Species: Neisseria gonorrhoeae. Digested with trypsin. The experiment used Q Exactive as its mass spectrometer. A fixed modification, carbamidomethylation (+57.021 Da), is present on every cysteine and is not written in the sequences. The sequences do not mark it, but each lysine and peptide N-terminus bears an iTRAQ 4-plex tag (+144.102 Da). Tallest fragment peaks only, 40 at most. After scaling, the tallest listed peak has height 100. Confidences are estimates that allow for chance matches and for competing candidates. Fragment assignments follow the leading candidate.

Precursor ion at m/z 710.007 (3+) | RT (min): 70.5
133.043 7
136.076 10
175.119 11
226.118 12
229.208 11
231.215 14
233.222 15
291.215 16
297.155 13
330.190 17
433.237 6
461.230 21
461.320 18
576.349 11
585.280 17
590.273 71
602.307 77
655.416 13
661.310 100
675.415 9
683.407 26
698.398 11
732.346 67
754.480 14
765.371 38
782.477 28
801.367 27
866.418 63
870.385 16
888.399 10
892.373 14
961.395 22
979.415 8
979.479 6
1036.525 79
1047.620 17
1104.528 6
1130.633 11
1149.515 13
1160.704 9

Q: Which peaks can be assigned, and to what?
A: 175.119 = y1 +R | 602.307 = y5 | 765.371 = y6 +Y | 866.418 = y7 +T | 1036.525 = y9 +GL | 330.190 = b2 +GQ | 461.230 = b3 +M | 590.273 = b4 +E | 661.310 = b5 +A | 732.346 = b6 +A | 892.373 = b7 +C | 979.415 = b8 +S | 1149.515 = b10 +LG | 585.280 = y5-NH3 | 961.395 = b8-H2O | 433.237 = a3 | 226.118 = internal-PQ | 297.155 = internal-PQA | 133.043 = Imm-C(cam) | 136.076 = Imm-Y

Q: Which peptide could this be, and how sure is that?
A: GQMEAACSLGLTYPQAMR
Match confidence: confident

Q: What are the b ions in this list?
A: b2, b3, b4, b5, b6, b7, b8 and b10.

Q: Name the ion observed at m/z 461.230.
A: The signal at m/z 461.230 corresponds to b3, namely the first 3 residues (GQM), charge 1+.